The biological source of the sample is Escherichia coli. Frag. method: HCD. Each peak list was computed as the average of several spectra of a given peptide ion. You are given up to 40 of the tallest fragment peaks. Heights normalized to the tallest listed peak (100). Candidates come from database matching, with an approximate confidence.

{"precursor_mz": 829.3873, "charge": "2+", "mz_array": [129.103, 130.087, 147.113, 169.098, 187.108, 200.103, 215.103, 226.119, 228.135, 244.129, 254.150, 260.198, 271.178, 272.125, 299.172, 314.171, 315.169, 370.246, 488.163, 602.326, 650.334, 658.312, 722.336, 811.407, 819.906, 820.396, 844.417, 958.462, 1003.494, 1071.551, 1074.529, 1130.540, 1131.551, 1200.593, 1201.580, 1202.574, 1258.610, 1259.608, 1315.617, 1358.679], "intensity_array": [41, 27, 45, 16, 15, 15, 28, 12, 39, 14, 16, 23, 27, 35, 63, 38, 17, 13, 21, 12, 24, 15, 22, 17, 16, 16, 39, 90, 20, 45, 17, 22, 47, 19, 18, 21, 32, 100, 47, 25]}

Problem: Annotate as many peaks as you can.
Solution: y_1 +K = 147.113 | y_2 +I = 260.198 | y_5 +MQM = 650.334 | y_7 +GH = 844.417 | y_8 +N = 958.462 | y_9 +I = 1071.551 | y_10 +E = 1200.593 | y_11 +D = 1315.617 | y_11^2 = 658.312 | y_13^2 +GA = 722.336 | b_2 +VD = 215.103 | b_3 +G = 272.125 | y_1-18 = 129.103 | y_1-17 = 130.087 | a_2 = 187.108 | a_3 = 244.129 | internal-IN = 228.135 | y_10+i = 1201.580 | y_10+2i = 1202.574

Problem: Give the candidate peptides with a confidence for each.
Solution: VDGADEINGHMQMIK (prob. 99%)

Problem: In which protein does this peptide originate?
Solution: Ribose-5-phosphate isomerase A (rpiA, P0A7Z0), residues 80 to 94.